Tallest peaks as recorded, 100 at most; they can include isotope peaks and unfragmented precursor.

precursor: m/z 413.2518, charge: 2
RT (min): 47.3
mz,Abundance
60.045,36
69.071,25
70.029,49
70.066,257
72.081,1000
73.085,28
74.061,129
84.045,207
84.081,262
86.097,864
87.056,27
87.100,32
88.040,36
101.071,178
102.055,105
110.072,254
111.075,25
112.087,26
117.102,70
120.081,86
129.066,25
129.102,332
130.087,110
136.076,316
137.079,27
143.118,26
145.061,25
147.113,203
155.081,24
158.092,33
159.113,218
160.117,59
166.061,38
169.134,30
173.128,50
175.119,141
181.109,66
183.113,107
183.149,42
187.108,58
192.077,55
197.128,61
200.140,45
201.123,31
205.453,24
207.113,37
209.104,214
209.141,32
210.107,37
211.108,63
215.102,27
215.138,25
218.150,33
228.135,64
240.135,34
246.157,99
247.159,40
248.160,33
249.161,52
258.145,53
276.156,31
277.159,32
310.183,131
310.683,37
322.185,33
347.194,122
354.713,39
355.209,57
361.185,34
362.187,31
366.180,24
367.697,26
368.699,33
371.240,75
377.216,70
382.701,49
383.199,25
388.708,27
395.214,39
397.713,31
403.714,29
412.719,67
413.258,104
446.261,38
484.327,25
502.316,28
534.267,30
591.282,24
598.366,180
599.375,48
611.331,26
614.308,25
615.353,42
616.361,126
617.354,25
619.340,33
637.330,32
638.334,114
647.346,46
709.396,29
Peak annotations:
175.119 y1+
371.240 y3+
484.327 y4+
598.366 y5+
228.135 b2+
158.092 y1-NH3+
709.396 y6-NH3+
355.209 y6-NH3++
211.108 b2-NH3+
200.140 a2+
70.066 immonium P
72.081 immonium V
84.045 immonium Q-NH3
86.097 immonium L/I
87.056 immonium N
101.071 immonium Q
112.087 immonium R-NH3
73.085 immonium V iso1
87.100 immonium L/I iso1
599.375 y5+ iso1
Match: VQNLPVR - 0.85
Monoisotopic mass: 824.4868 Da
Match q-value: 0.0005
Protein's organism: Homo sapiens
Neutral mass: 824.489 Da
Residues the ladder does not order: V1-Q2, P5-V6

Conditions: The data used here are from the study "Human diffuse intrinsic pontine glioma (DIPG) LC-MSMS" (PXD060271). Sample organism: Homo sapiens. The peptides result from digestion with trypsin. Which instrument and fragmentation? Q Exactive HF and HCD.